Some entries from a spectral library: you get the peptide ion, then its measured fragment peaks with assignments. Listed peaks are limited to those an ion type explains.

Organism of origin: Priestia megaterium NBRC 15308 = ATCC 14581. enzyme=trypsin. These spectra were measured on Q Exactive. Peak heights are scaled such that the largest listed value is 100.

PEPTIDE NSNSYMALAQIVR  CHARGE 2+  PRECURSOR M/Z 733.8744
136.076:75 imm(Y)
174.087:23 a2
175.119:77 y1
185.055:38 b2-NH3
202.082:86 b2
274.188:19 y2
299.098:16 b3-NH3
313.188:12 LAQ internal
387.272:19 y3
515.332:32 y4
586.368:71 y5
699.450:72 y6
770.486:100 y7
901.527:96 y8
1064.578:12 y9
1151.617:11 y10
Confidence in the match: confident, 99%

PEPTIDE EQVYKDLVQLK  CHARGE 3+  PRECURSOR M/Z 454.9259
101.071:5 imm(Q)
102.055:9 a1
129.102:100 y1-H2O
130.086:19 y1-NH3
136.076:44 imm(Y)
147.113:33 y1
201.124:10 DL-CO internal
228.134:14 QV internal
229.118:8 DL internal
240.098:36 b2-H2O
260.197:22 y2
292.165:8 YK internal
328.186:6 DLV internal
339.165:8 b3-H2O
370.245:12 y3-H2O
371.228:20 y3-NH3
388.255:6 y3
487.323:15 y4
600.411:9 y5
715.434:20 y6
745.346:6 b6-H2O
843.524:6 y7
Confidence in the match: confident, 99%

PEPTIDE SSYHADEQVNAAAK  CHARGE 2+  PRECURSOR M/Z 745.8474
110.071:100 imm(H)
129.102:47 y1-H2O
130.086:28 y1-NH3
136.076:43 imm(Y)
147.113:37 y1
200.139:9 y2-H2O
209.103:19 HA internal
218.150:33 y2
257.124:9 NAA internal
258.108:8 EQ internal
273.134:13 YH-CO internal
289.186:17 y3
301.129:21 YH internal
324.130:10 HAD internal
360.223:15 y4
447.199:21 a4
474.266:21 y5
475.194:21 b4
518.233:8 a5
546.230:15 b5
573.333:9 y6
661.259:14 b6
790.302:11 b7
830.437:12 y8
918.359:30 b8
945.460:19 y9
1016.500:25 y10
1017.434:10 b9
1131.457:11 b10
1153.561:24 y11
1202.507:20 b11
Confidence in the match: confident, 99%

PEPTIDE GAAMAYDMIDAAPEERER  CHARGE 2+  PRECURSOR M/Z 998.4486
175.119:22 y1
200.102:22 b3
203.085:7 AM internal
274.123:4 AAM internal
286.151:7 y2-H2O
304.161:8 y2
331.143:6 b4
374.185:4 a5
402.178:6 b5
460.262:7 y3
481.174:7 MAYD internal
572.279:5 y4-NH3
589.303:14 y4
798.372:16 y6-NH3
869.412:7 y7-NH3
940.446:18 y8-NH3
957.474:98 y8
989.449:5 parent-H2O^2+
1055.481:9 y9-NH3
1316.621:100 y11
1995.886:68 parent
Confidence in the match: confident, 99%

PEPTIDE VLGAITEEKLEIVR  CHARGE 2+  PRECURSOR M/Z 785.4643
171.113:10 LG internal
175.119:45 y1
185.165:55 a2
197.129:11 IT-H2O internal
213.159:34 b2
215.139:6 IT internal
242.149:37 LGA internal
270.181:48 b3
313.223:23 a4
341.218:31 b4
355.235:9 LGAI internal
387.271:17 y3
516.310:19 y4
558.818:17 y9^2+
629.405:21 y5
757.490:26 y6
886.537:52 y7
997.558:7 y8-H2O
1015.574:32 y8
1116.630:100 y9
1229.712:34 y10
1357.768:47 y12
Confidence in the match: confident, 99%